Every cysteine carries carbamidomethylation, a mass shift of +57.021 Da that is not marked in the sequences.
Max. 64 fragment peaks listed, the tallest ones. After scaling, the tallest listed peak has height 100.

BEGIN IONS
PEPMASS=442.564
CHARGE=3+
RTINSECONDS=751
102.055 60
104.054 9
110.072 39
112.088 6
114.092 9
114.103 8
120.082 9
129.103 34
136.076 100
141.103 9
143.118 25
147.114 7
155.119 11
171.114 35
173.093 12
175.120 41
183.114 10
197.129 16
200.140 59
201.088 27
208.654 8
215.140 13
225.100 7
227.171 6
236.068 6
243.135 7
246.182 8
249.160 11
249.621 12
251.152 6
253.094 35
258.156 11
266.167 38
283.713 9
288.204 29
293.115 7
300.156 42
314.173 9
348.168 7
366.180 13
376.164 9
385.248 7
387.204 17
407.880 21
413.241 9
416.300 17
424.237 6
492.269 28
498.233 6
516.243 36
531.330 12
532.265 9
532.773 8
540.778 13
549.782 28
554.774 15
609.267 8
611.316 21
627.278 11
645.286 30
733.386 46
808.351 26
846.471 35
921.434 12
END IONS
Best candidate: NIDHLSDDKLR (confident)
PTMs: none; Molecular formula: C55H92N18O20; Calculated mass: 1324.6735 Da; Cleavages seen: 8 of 10; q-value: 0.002; Source protein: Troponin T, fast skeletal muscle (Tnnt3, Q9QZ47); Protein positions: 201-211; Measured neutral mass: 1324.670 Da; Specificity: one end was not made by the enzyme
Fragment matches: 175.120 -> y1, 288.204 -> y2, 416.300 -> y3, 208.654 -> y3++, 531.330 -> y4, 266.167 -> y4++, 733.386 -> y6, 846.471 -> y7, 492.269 -> y8++, 549.782 -> y9++, 540.778 -> y9-H2O++, 200.140 -> a2, 366.180 -> internal-IDH, 110.072 -> H immonium, 112.088 -> R-NH3 immonium

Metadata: Organism of origin: Mus musculus. Sample conditions: strain: C2C12; material: cells; treatment: lactate; dose: 50 mM; extract: anti-lactyl-lysine immunoprecipitation. For digestion, trypsin was used. MS instrument: Orbitrap Exploris 480 | fragmentation: HCD.